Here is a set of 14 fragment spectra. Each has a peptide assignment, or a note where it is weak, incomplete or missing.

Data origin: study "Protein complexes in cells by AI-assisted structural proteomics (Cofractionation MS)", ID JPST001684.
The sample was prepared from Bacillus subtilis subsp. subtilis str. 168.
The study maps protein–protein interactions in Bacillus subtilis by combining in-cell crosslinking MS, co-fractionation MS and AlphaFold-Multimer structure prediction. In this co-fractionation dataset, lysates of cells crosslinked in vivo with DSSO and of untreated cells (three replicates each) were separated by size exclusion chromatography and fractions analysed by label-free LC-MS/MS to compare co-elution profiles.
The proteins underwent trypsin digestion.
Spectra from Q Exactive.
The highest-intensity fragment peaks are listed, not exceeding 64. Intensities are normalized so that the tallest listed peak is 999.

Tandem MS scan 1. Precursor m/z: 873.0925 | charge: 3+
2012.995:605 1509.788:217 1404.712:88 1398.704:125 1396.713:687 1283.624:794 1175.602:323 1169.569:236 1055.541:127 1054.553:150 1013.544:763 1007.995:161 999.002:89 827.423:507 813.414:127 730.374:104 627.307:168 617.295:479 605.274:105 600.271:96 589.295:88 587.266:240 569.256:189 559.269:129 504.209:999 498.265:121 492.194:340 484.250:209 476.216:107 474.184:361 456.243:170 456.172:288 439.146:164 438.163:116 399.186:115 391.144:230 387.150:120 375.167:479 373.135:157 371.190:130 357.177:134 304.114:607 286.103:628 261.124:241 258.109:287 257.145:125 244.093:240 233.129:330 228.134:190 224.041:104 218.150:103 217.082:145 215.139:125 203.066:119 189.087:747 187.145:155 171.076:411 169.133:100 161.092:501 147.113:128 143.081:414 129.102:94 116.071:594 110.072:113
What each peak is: y1 (147.11) | y2 (218.15) | y4 (498.27) | y5 (627.31) | y7 (827.42) | y9 (1054.55) | y10 (1169.57) | y11 (1283.62) | y12 (1396.71) | y13 (1509.79) | y17 (2013.00) | b2 (189.09) | b4 (391.14) | b5 (492.19) | b6 (605.27) | y1-18 (129.10) | b2-18 (171.08) | b3-18 (258.11) | b4-18 (373.14) | b5-18 (474.18) | b6-18 (587.27) | a2 (161.09) | int. TI-28 (187.15) | int. SD (203.07) | int. TI (215.14) | int. DT (217.08) | int. LN (228.13) | int. PY-28 (233.13) | int. NE (244.09) | int. PY (261.12) | int. TSD-18 (286.10) | int. TSD (304.11) | int. NEI (357.18) | int. PYN (375.17) | int. ILND (456.24) | int. PYNE (504.21) | int. PYNEI (617.30) | int. PYNEIL (730.37) | immonium H (110.07)
Leading candidate: STSDTIPYNEILNDNISLEHE[Methyl]AK [possible]; or STSDTIPYNEILNDNISLE[Methyl]HEAK [possible]
Neutral mass: 2616.256 Da

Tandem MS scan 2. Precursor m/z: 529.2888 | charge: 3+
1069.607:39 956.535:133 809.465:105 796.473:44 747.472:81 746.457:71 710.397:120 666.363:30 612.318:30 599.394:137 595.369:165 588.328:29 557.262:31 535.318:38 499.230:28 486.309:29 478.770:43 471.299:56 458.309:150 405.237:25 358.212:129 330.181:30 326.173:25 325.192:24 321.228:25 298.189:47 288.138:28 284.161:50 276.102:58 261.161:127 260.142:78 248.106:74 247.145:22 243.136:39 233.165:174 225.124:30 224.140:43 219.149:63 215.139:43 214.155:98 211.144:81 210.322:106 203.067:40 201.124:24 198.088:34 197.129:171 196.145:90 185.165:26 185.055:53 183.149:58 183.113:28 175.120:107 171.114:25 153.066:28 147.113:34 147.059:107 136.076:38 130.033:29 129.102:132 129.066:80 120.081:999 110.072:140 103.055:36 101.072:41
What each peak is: y1 (175.12) | y4 (458.31) | y5 (595.37) | y5(2+) (298.19) | y6 (710.40) | y7 (809.47) | y7(2+) (405.24) | y8 (956.54) | y8(2+) (478.77) | y9(2+) (535.32) | b2-18 (224.14) | b2-17 (225.12) | b3-18 (325.19) | b3-17 (326.17) | b4-18 (499.23) | b5-18 (612.32) | a1 (101.07) | a2 (214.16) | int. GL (171.11) | int. LT-18 (197.13) | int. LT (215.14) | int. FV-28 (219.15) | int. IF-28 (233.17) | int. FV (247.15) | int. TC[+71.0371]-28 (248.11) | int. C[+71.0371]I-28 (260.14) | int. IF (261.16) | int. TC[+71.0371] (276.10) | int. C[+71.0371]I (288.14) | immonium H (110.07) | immonium F (120.08)
Leading candidate: QLTC[+71.0371]IFVDHGLLR [probable]
Neutral mass: 1584.845 Da

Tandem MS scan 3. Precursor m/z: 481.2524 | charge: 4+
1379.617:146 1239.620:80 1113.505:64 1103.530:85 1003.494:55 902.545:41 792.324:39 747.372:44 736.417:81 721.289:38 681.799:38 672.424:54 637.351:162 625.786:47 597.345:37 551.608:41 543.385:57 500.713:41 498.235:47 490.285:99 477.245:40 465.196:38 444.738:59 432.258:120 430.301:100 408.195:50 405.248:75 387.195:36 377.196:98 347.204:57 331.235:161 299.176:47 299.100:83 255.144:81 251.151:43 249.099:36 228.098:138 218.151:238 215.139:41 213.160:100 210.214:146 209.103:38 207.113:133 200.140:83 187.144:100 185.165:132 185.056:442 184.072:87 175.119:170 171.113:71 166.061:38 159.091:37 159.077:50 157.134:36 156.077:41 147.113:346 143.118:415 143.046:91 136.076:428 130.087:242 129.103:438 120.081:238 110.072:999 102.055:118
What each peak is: y1 (147.11) | y2 (218.15) | y3 (331.24) | y4 (430.30) | y5 (543.39) | y6 (672.42) | y7(2+) (405.25) | b2 (185.06) | b3 (299.10) | b7 (721.29) | b8 (792.32) | b9(2+) (465.20) | b10(2+) (500.71) | b11 (1113.51) | b12(2+) (625.79) | b13 (1379.62) | b14(3+) (498.24) | y1-18 (129.10) | y1-17 (130.09) | y2-18 (200.14) | b13-17(2+) (681.80) | int. VA-28 (143.12) | int. VA (171.11) | int. LV-28 (185.17) | int. AH (209.10) | int. LV (213.16) | int. IH (251.15) | immonium E (102.06) | immonium H (110.07)
Leading candidate: SN[Ammonia-loss]NEHGVAHAIHELVLAK [possible]; or SNN[Ammonia-loss]EHGVAHAIHELVLAK [unlikely]
Neutral mass: 1920.980 Da

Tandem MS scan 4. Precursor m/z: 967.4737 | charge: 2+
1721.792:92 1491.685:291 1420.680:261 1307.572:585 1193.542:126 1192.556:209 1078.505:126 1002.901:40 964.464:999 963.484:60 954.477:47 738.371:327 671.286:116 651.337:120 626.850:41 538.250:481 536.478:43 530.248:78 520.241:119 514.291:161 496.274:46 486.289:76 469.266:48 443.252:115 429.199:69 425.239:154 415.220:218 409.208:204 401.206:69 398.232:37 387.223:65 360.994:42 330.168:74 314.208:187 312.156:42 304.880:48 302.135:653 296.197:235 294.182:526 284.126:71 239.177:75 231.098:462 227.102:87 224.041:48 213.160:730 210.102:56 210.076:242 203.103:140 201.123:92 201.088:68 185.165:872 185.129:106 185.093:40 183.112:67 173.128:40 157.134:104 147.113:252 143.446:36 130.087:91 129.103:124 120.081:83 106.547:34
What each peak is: y1 (147.11) | y2 (294.18) | y3 (409.21) | y4 (538.25) | y5 (651.34) | y6 (738.37) | y8 (964.46) | y9 (1078.51) | y10 (1192.56) | y11 (1307.57) | y12 (1420.68) | y13 (1491.69) | y15 (1721.79) | b2 (213.16) | b3 (314.21) | b4 (443.25) | b5 (514.29) | y1-18 (129.10) | y1-17 (130.09) | y4-18 (520.24) | b3-18 (296.20) | b4-18 (425.24) | b5-18 (496.27) | a2 (185.17) | a5 (486.29) | int. AL-28 (157.13) | int. VT-28 (173.13) | int. VT-18 (183.11) | int. AL (185.13) | int. EA (201.09) | int. VT (201.12) | int. TE-28 (203.10) | int. PQ[Deamidated] (227.10) | int. TE (231.10) | int. TEA-18 (284.13) | int. TEA (302.14) | int. VTE-18 (312.16) | int. VTE (330.17) | int. VTEA (401.21) | int. TEAL (415.22) | int. EALD (429.20) | int. PQ[Deamidated]SIED (671.29) | immonium F (120.08)
Leading candidate: LVTEALDNNPQ[Deamidated]SIEDFK [probable]; or LVTEALDNN[Deamidated]PQSIEDFK [unlikely]
Molecular formula: C84H132N20O32 | Monoisotopic mass: 1932.9317 Da | Neutral mass: 1932.933 Da

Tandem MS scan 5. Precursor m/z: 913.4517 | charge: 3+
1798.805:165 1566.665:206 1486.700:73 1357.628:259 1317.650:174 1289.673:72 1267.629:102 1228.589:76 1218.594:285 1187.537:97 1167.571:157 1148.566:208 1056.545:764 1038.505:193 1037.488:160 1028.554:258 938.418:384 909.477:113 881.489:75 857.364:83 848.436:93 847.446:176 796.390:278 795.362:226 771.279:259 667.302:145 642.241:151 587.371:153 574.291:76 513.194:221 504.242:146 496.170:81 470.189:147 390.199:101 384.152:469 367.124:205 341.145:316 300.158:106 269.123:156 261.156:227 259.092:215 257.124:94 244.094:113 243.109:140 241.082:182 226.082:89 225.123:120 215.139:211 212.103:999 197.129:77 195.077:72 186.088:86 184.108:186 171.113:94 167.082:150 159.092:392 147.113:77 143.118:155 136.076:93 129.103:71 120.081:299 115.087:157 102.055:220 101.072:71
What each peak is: y1 (147.11) | y3 (261.16) | y4 (390.20) | y5 (504.24) | y6 (667.30) | y8 (795.36) | y9 (938.42) | y10 (1037.49) | y16(2+) (796.39) | b7 (847.45) | b10(2+) (574.29) | b11 (1218.59) | y1-18 (129.10) | b4-17(2+) (257.12) | int. GGA (186.09) | int. EGG-18 (226.08) | int. EGG (244.09) | int. VE[Methyl]G (300.16) | immonium Q (101.07) | immonium E (102.06) | immonium F (120.08) | immonium Y (136.08) | immonium W (159.09)
Leading candidate: RFPEGFLWGGAVAANQVE[Methyl]GAYNEGGK [possible]
Neutral mass: 2737.333 Da

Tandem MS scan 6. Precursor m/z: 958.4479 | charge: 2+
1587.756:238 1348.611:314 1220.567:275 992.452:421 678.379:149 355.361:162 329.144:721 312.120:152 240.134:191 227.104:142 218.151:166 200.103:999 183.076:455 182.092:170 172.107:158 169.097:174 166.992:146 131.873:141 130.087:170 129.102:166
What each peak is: y2 (218.15) | y9 (992.45) | y11 (1220.57) | y12 (1348.61) | y15 (1587.76) | b2 (200.10) | b3 (329.14) | y1-18 (129.10) | y1-17 (130.09) | b2-18 (182.09) | b2-17 (183.08) | b3-17 (312.12) | a2 (172.11) | int. PA (169.10) | int. EP (227.10) | int. PAA (240.13)
Leading candidate: QAEPAAQEVSEEAQSE[Methyl]AK [unlikely]; or QAEPAAQEVSEE[Methyl]AQSEAK [unlikely]; or QAEPAAQEVSE[Methyl]EAQSEAK [unlikely]
Neutral mass: 1914.881 Da

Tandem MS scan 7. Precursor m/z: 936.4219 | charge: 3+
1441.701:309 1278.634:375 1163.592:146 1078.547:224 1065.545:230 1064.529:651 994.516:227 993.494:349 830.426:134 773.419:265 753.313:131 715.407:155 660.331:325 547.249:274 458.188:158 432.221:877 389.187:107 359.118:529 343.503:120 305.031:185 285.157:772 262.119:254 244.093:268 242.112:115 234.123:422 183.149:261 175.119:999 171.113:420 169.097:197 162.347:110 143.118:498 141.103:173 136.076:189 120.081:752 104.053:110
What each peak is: y1 (175.12) | y4 (432.22) | y5 (547.25) | y6 (660.33) | y7 (773.42) | y10 (1078.55) | b2 (244.09) | b3 (359.12) | b4 (458.19) | immonium M (104.05) | immonium F (120.08)
Leading candidate: DQDVFM[Oxidation]GDFPIMTDTGTFIIN[Deamidated]GAER [possible]; or DQDVFMGDFPIM[Oxidation]TDTGTFIIN[Deamidated]GAER [possible]
Neutral mass: 2806.244 Da

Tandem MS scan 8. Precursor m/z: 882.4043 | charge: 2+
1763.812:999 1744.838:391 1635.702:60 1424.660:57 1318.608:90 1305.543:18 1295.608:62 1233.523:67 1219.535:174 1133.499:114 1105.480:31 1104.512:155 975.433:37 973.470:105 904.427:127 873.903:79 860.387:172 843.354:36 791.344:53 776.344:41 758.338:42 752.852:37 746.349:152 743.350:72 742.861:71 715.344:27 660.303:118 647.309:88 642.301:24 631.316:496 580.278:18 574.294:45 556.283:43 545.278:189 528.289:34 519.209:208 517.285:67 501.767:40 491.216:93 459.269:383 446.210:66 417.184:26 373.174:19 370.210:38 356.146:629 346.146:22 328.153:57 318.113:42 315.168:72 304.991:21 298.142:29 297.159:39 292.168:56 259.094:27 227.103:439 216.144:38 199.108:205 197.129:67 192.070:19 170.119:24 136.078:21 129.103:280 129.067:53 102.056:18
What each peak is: y5 (574.29) | y6 (631.32) | y7 (746.35) | y8 (860.39) | y9 (973.47) | y10 (1104.51) | y11 (1219.54) | y12 (1318.61) | y15 (1635.70) | b3 (315.17) | b4 (446.21) | b5 (545.28) | b6 (660.30) | b7 (791.34) | b8 (904.43) | b10 (1133.50) | y5-18 (556.28) | y8-17 (843.35) | b3-18 (297.16) | b3-17 (298.14) | a5 (517.29) | precursor (1763.81) | int. GEM (318.11) | int. MVD (346.15) | int. GEMV (417.18) | immonium E (102.06)
Leading candidate: KGEMVDMINN[Deamidated]GNGEVR [confident]
Molecular formula: C70H118N22O27S2 | Monoisotopic mass: 1762.7978 Da | Neutral mass: 1762.794 Da

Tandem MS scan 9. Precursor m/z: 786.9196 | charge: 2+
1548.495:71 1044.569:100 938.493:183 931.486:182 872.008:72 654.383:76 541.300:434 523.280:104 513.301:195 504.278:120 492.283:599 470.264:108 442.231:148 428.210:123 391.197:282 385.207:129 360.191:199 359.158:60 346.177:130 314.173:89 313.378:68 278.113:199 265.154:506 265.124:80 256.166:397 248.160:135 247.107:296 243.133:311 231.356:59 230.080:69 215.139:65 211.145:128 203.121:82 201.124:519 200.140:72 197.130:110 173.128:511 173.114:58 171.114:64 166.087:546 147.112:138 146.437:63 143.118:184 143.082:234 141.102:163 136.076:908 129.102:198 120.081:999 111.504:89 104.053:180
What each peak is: y1 (166.09) | y2 (265.15) | b2 (143.08) | b3 (256.17) | b4 (385.21) | b5 (442.23) | b6 (541.30) | b7 (654.38) | b9 (931.49) | b10 (1044.57) | b6-18 (523.28) | a6 (513.30) | int. TV-28 (173.13) | int. TV (201.12) | int. LE-28 (215.14) | int. LE (243.13) | int. YN (278.11) | int. ALE (314.17) | int. IYN (391.20) | immonium F (120.08) | immonium Y (136.08)
Leading candidate: AALEGVIYNLYTVF [confident]
Molecular formula: C76H113N15O21 | Monoisotopic mass: 1571.8235 Da | Neutral mass: 1571.825 Da | Specificity: one end was not made by the enzyme

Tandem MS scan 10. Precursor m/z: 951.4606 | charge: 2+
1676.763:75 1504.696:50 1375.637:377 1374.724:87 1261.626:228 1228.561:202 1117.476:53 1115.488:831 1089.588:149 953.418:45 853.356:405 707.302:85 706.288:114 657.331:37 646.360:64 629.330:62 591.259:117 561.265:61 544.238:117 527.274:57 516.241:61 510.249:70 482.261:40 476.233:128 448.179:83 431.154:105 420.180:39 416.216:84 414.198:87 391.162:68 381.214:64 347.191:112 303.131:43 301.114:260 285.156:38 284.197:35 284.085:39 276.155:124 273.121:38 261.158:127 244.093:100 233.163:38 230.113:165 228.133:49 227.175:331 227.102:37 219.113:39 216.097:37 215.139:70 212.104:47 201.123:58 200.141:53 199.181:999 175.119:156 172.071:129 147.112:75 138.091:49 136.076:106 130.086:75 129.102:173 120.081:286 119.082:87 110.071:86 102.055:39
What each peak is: -
Leading candidate: no reliable match
Neutral mass: 1900.907 Da

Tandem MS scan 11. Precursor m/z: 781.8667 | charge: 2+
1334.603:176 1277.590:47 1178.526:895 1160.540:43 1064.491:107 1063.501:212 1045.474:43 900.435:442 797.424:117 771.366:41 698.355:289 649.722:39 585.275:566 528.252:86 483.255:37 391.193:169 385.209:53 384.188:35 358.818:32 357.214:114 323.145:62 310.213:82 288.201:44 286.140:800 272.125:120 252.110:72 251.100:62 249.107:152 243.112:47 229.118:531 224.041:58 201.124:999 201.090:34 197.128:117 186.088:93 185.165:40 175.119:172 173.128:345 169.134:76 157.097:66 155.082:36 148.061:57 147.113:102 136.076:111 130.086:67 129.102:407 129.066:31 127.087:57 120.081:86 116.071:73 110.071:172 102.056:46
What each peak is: y1 (175.12) | y3 (391.19) | y4 (528.25) | y5 (585.28) | y6 (698.36) | y7 (797.42) | y8 (900.44) | y9 (1063.50) | y10 (1178.53) | y11 (1277.59) | y12 (1334.60) | b2 (229.12) | b3 (286.14) | b4 (385.21) | a2 (201.12) | a4 (357.21) | int. GV-28 (129.10) | int. GV (157.10) | int. GVD (272.13) | immonium E (102.06) | immonium H (110.07) | immonium Y (136.08)
Leading candidate: DLGVDYCVIGHSER [probable]
Neutral mass: 1561.719 Da

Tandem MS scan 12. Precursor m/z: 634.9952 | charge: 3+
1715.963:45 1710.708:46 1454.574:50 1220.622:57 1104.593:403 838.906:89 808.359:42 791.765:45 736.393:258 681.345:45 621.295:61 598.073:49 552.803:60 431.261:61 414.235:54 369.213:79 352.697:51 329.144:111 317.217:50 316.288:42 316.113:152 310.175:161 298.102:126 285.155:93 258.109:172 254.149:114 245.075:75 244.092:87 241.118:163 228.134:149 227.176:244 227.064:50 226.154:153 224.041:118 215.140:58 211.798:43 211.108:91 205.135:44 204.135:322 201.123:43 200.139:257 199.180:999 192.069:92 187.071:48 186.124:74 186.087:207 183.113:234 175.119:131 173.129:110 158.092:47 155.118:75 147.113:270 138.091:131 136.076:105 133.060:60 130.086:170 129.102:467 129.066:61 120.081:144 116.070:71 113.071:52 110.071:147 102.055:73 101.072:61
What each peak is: y1 (147.11) | y2 (310.18) | y6 (736.39) | y9 (1104.59) | y9(2+) (552.80) | y12(2+) (681.35) | y15(2+) (838.91) | b2 (227.18) | y1-18 (129.10) | y1-17 (130.09) | y3-18(2+) (211.11) | a2 (199.18) | int. DAA (258.11) | int. EDA-18 (298.10) | int. EDA (316.11) | int. DAAA (329.14) | int. PE[Methyl]K (369.21) | immonium E (102.06) | immonium Y (136.08)
Leading candidate: LLEDAAADPE[Methyl]KPISEYK [unlikely]
Neutral mass: 1901.964 Da

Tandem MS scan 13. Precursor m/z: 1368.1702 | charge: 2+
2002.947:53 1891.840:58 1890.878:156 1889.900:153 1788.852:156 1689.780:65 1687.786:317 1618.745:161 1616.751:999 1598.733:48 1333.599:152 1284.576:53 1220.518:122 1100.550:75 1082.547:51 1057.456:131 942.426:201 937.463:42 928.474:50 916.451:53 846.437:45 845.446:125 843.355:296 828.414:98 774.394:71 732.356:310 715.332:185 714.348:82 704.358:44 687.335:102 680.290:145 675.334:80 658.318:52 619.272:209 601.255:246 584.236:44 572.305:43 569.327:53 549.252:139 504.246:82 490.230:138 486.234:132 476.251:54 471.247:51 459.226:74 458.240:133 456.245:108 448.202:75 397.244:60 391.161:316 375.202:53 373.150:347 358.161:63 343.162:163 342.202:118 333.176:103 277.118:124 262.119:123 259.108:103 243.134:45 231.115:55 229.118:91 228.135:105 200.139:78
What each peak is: y3 (333.18) | y4 (448.20) | y5 (549.25) | y6 (680.29) | y7 (843.36) | y8 (942.43) | y9 (1057.46) | y10 (1220.52) | y11 (1333.60) | y14 (1616.75) | y15 (1687.79) | y16 (1788.85) | y17 (1889.90) | y18 (2002.95) | b2 (277.12) | b3 (391.16) | b4 (504.25) | b5 (619.27) | b6 (732.36) | b7 (845.45) | y14-18 (1598.73) | b2-18 (259.11) | b3-18 (373.15) | b4-18 (486.23) | b5-18 (601.26) | b6-18 (714.35) | b6-17 (715.33) | b7-17 (828.41) | b8-18 (928.47) | a4 (476.25) | a6 (704.36) | int. NI-28 (200.14) | int. NI (228.14) | int. ID (229.12) | int. FN (262.12) | int. IDL (342.20) | int. NID (343.16) | int. FNI (375.20) | int. PSVI (397.24) | int. NIDL (456.25) | int. FNID (490.23) | int. PSVIYD (675.33)
Leading candidate: EFNIDLITTAPSVIYDVYMTDGEK selected as M+1 [confident]
Molecular formula: C123H188N26O42S | Monoisotopic mass: 2733.3095 Da | Neutral mass: 2734.326 Da (M+1 peak)

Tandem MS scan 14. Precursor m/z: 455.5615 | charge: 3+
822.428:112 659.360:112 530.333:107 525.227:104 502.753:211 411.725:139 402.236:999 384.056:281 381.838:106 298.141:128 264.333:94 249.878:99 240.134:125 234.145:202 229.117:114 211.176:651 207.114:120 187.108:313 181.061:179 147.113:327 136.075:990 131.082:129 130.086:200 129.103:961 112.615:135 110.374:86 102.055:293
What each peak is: y1 (147.11) | y2 (234.15) | y4 (402.24) | y5 (530.33) | y6 (659.36) | y7 (822.43) | y7(2+) (411.73) | y1-18 (129.10) | y1-17 (130.09) | y9-18(2+) (502.75) | b5-18 (525.23) | int. VE (229.12) | immonium E (102.06) | immonium Y (136.08)
Leading candidate: QDVEAYEKPASK [confident]
Molecular formula: C59H93N15O22 | Monoisotopic mass: 1363.6620 Da | Neutral mass: 1363.663 Da